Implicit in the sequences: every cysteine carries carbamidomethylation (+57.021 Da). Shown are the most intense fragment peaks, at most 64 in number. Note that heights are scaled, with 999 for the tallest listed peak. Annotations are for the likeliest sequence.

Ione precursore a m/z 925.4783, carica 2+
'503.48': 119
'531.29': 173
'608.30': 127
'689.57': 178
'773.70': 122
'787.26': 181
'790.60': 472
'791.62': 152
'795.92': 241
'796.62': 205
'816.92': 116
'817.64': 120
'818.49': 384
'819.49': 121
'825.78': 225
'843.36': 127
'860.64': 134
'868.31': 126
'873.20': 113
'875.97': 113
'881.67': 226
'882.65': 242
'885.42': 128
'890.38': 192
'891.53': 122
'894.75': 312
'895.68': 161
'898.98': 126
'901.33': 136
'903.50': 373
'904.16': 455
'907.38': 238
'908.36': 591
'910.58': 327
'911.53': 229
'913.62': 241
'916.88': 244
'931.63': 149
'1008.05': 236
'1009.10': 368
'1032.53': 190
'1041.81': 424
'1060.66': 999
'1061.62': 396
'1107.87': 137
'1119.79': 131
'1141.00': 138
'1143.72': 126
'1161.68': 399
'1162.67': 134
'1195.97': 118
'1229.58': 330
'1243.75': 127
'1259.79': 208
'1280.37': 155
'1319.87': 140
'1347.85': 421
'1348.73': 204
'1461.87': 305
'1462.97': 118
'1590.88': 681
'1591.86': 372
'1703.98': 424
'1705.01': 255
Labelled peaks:
503.48,y4
689.57,y5 +W
790.60,y6 +T
1032.53,y8 +LE
1259.79,y10 +AR
825.78,y13^2+ +FNE
818.49,b7
931.63,b8 +L
1060.66,b9 +E
1161.68,b10 +T
1347.85,b11 +W
1461.87,b12 +N
1590.88,b13 +E
1703.98,b14 +L
873.20,y14-H2O^2+
913.62,b8-H2O
1143.72,b10-H2O
916.88,p-H2O^2+
791.62,y6 13C
819.49,b7 13C
1061.62,b9 13C
1162.67,b10 13C
1348.73,b11 13C
1462.97,b12 13C
1591.86,b13 13C
1705.01,b14 13C
Leading candidate: SIFNEARLETWNELK (0.99)
Modifications: none
Elemental formula: C83H128N22O26
Precursor error: +2.7 ppm
Bonds covered: 10 of 14
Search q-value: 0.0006
Order taken from the database: S1-I2, F3-E5, A6-R7

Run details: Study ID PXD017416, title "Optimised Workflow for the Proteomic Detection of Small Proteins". Species: Bacillus subtilis subsp. subtilis str. 168. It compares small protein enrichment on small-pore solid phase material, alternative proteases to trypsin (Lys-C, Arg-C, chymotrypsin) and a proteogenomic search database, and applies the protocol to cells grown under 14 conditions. Experimental condition: strain: 168 trp+; material: cells; extract: Lys-C digest; method: LTQ Orbitrap Elite, CID. Proteolysis was carried out with trypsin. Fragmented using CID. The fragment scans are low resolution (about ±0.5 m/z).